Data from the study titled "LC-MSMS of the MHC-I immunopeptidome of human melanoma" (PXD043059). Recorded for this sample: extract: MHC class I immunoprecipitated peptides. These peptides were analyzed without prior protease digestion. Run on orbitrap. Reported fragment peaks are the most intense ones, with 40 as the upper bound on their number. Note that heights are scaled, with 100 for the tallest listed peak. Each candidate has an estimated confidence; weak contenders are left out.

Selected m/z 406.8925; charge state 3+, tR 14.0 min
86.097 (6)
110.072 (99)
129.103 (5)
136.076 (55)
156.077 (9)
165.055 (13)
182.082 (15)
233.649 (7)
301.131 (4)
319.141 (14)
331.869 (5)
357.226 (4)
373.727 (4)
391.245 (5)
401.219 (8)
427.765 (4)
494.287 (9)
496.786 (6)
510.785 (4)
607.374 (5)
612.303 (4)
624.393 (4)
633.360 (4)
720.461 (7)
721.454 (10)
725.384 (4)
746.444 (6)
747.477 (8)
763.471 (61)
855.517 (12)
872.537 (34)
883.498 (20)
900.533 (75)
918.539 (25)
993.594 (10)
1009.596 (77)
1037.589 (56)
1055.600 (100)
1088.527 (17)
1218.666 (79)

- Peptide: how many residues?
  Residues: 9.

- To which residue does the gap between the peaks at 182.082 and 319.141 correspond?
  The gap equals 137.059 and corresponds to histidine (H), which has a residue mass of 137.059.

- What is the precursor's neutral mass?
  Multiplying (m/z − 1.00728) by 3 gives a neutral mass of 1217.656 Da.

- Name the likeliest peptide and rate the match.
  RLSHLRHHY
Probability: 0.99

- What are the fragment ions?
  86.097 immonium L/I, 110.072 immonium H, 136.076 immonium Y, 182.082 y(1)+, 301.131 y(2)-H2O+, 319.141 y(2)+, 357.226 b(3)+, 373.727 b(6)-NH3++, 401.219 precursor-NH3+++, 494.287 b(4)+, 510.785 b(8)-NH3++, 607.374 b(5)+, 612.303 y(4)+, 725.384 y(5)+, 746.444 b(6)-NH3+, 763.471 b(6)+, 872.537 a(7)+, 883.498 b(7)-NH3+, 900.533 b(7)+, 1009.596 a(8)+, 1037.589 b(8)+, 1218.666 precursor+

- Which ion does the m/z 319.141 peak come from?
  It is y(2)+ at m/z 319.141: the last 2 residues (HY), charge 1+.

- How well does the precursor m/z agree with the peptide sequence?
  m/z calculated: 406.8916. Resulting error: +2.2 ppm.

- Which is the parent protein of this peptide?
  Protein phosphatase 1E (PPM1E, Q8WY54), residues 666 to 674.

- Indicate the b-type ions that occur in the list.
  b3, b4, b5, b6, b7 and b8.